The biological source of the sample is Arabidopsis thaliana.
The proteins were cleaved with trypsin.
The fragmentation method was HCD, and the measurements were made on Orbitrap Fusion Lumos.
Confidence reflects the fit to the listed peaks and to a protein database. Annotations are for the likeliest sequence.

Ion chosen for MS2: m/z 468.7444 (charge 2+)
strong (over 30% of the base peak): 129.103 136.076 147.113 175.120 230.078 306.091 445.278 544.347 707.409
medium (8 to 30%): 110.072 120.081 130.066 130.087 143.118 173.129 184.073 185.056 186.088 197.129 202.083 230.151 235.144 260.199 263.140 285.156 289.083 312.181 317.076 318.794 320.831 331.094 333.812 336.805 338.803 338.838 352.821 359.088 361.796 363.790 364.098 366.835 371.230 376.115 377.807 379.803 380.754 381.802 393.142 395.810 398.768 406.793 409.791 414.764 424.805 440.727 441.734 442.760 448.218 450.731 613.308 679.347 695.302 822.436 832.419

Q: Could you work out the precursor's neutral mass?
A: Neutral mass = 2 × (m/z − 1.00728) = 935.474 Da.

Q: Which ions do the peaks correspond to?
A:
147.113	y1 +K
260.199	y2 +L
445.278	y4 +GQ
544.347	y5 +V
707.409	y6 +Y
822.436	y7 +D
230.078	b2 +ND
393.142	b3 +Y
129.103	y1-H2O
130.087	y1-NH3
371.230	y3-NH3
376.115	b3-NH3
202.083	a2
285.156	VGQ internal
448.218	YVGQ internal
136.076	immonium Y

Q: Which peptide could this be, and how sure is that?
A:
1) NDYVGQLK	0.99

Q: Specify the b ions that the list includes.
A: b2 and b3.

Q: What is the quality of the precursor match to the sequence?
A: Error +3.2 ppm vs. calculated m/z 468.7429.

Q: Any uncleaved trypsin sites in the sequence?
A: Missed sites: 0.

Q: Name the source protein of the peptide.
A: 26S rRNA (cytosine-C(5))-methyltransferase NOP2B (NOP2B, Q8VYM6), residues 222 to 229 (not unique: other genes encoding it, 4).